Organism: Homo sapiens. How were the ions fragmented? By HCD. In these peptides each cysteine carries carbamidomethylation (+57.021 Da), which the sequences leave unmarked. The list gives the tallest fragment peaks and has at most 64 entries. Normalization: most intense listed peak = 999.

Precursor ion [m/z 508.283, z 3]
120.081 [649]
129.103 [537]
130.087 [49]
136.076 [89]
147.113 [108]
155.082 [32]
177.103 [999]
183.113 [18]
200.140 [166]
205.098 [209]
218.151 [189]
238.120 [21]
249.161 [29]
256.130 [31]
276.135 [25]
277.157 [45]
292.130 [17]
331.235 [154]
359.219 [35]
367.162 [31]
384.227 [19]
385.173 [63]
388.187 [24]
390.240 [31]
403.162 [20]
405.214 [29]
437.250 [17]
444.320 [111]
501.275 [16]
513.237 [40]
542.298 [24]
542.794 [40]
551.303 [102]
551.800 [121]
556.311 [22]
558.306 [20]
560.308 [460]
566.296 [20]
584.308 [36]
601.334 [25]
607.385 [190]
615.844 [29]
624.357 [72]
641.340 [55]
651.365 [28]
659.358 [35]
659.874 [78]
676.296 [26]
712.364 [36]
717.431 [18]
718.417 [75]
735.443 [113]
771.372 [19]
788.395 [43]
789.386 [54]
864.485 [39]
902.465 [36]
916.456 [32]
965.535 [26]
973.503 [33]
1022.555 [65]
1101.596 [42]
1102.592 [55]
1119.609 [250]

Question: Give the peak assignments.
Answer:
| m/z | ion |
|---|---|
| 120.081 | imm. F |
| 129.103 | y(1)-18 |
| 130.087 | y(1)-17 |
| 136.076 | imm. Y |
| 147.113 | y(1) |
| 155.082 | int PG |
| 177.103 | a(2) |
| 200.140 | y(2)-18 |
| 205.098 | b(2) |
| 218.151 | y(2) |
| 238.120 | int PGT-18 |
| 249.161 | int YL-28 |
| 256.130 | int PGT |
| 276.135 | b(3) |
| 277.157 | int YL |
| 292.130 | int QY |
| 331.235 | y(3) |
| 384.227 | int KPGT |
| 385.173 | int PGTE |
| 390.240 | int YLL |
| 405.214 | int QYL |
| 444.320 | y(4) |
| 551.303 | y(10)-18(2+) |
| 551.800 | y(10)-17(2+) |
| 558.306 | b(6) |
| 560.308 | y(10)(2+) |
| 607.385 | y(5) |
| 615.844 | y(11)-17(2+) |
| 624.357 | y(11)(2+) |
| 641.340 | b(7)-18 |
| 651.365 | y(12)-17(2+) |
| 659.358 | b(7) |
| 659.874 | y(12)(2+) |
| 676.296 | int PGTEQY |
| 718.417 | y(6)-17 |
| 735.443 | y(6) |
| 771.372 | b(8)-17 |
| 788.395 | b(8) |
| 864.485 | y(7) |
| 916.456 | b(9) |
| 965.535 | y(8) |
| 1022.555 | y(9) |
| 1101.596 | y(10)-18 |
| 1102.592 | y(10)-17 |
| 1119.609 | y(10) |

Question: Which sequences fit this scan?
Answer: GFAKPGTEQYLLAK (prob. 99%)

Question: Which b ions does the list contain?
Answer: b2, b3, b6, b7, b8 and b9.

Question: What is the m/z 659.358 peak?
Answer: Identity of m/z 659.358: b(7) - the first 7 residues (GFAKPGT), charge 1+.

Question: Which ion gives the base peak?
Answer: m/z 177.103 = a(2); the first 2 residues (GF), charge 1+, minus CO.

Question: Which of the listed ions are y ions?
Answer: y1, y2, y3, y4, y5, y6, y7, y8, y9, y10, y11 and y12.